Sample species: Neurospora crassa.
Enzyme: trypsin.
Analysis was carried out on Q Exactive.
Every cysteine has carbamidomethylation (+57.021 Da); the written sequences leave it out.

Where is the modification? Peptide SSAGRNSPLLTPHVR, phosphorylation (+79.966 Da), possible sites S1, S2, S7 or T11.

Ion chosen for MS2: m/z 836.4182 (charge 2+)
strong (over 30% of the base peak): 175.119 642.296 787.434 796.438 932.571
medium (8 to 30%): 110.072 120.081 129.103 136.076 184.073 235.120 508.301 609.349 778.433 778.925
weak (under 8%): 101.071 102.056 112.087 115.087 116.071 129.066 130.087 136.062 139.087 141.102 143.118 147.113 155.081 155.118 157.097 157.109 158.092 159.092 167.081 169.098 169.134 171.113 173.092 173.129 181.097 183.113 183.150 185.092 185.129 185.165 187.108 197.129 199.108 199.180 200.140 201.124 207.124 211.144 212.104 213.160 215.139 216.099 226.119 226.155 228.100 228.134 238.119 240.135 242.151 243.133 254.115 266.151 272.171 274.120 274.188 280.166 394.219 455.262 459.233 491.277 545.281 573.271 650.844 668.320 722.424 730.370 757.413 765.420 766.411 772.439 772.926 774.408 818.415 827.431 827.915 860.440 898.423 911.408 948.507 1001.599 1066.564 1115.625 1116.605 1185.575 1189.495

It sits on S7: SSAGRNS[+79.9663]PLLTPHVR. On the basis of y5 at 609.349 and y8 at 932.571, the site that fits is S7, not T11. Judged by b5 at 459.233 and b6 at 573.271, the fit is to S7 and not to S2. b5 at 459.233 and b6 at 573.271 can be explained by S7 but not by S1.

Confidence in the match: confident
Fragment matches: 787.43 -> parent-H3PO4++ | 642.30 -> b7-H3PO4 | 175.12 -> y1 | 932.57 -> y8 | 508.30 -> y4 | 110.07 -> imm. H | 609.35 -> y5 | 235.12 -> int. PH | 459.23 -> b5 | 491.28 -> y4-NH3 | 112.09 -> imm. R-NH3 | 183.15 -> int. PL-CO | 101.07 -> int. AG-CO | 215.14 -> int. LT | 573.27 -> b6 | 158.09 -> y1-NH3 | 274.19 -> y2 | 1001.60 -> y9-H3PO4 | 171.11 -> int. TP-CO | 197.13 -> int. LT-H2O | 1066.56 -> b11-H3PO4 | 199.11 -> int. TP | 211.14 -> int. PL | 394.22 -> y3-NH3 | 228.10 -> b3-H2O | 207.12 -> int. PH-CO | 157.11 -> y1-H2O | 650.84 -> b13-H3PO4++ | 545.28 -> a6 | 1115.63 -> y10-H3PO4 | 181.10 -> int. TP-H2O | 827.92 -> parent-NH3++ | 129.07 -> int. AG | 216.10 -> int. SAG